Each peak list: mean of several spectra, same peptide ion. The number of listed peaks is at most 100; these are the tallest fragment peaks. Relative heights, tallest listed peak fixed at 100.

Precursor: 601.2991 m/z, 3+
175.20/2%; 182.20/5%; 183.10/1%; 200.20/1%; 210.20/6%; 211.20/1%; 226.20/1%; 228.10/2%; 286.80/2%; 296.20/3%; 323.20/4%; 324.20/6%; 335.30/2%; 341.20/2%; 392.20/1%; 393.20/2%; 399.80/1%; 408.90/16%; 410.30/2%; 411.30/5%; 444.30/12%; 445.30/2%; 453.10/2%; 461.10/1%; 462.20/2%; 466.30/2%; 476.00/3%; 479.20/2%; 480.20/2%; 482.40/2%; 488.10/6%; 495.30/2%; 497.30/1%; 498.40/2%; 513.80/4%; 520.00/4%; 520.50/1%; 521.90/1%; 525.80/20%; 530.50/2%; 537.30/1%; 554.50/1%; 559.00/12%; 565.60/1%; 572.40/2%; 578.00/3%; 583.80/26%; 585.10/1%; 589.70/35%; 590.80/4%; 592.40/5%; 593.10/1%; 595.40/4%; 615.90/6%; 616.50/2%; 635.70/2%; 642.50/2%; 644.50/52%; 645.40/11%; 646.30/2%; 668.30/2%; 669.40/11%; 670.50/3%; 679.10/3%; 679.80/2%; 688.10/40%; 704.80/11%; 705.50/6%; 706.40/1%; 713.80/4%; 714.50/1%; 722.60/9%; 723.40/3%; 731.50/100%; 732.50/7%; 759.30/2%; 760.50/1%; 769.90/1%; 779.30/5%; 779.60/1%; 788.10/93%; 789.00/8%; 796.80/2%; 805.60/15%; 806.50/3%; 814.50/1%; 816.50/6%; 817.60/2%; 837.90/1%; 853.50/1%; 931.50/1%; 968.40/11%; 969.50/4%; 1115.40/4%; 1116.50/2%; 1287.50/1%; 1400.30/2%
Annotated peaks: 444.30 -> y4, 669.40 -> y6 +PK, 335.30 -> y6(2+), 816.50 -> y7 +F, 408.90 -> y7(2+), 466.30 -> y8(2+) +D, 644.50 -> y12(2+), 688.10 -> y13(2+) +S, 731.50 -> y14(2+) +S, 488.10 -> y14(3+), 788.10 -> y15(2+) +I, 525.80 -> y15(3+), 228.10 -> b2 +QV, 722.60 -> y14-18(2+), 210.20 -> b2-18, 323.20 -> b3-18, 324.20 -> b3-17, 968.40 -> b10-18, 805.60 -> b16-18(2+), 559.00 -> y10(2+) or y16(3+), 595.40 -> precursor-18(3+), 445.30 -> y4 13C, 670.50 -> y6 13C, 817.60 -> y7 13C
Putative peptide: QVISSGNGQDFPKPGDR
Posterior probability: 99%
Other candidates: none
PTMs: none; Elemental formula: C76H120N24O27; Theoretical neutral mass: 1800.8755 Da; Cleavages seen: 8 of 16; From protein: Peptidyl-prolyl cis-trans isomerase (fkh1, O42993); Taxon: Schizosaccharomyces pombe

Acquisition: The material is from Schizosaccharomyces pombe. Spectra were acquired by CID fragmentation. Fragments were measured at unit resolution, so match them within 0.5 m/z.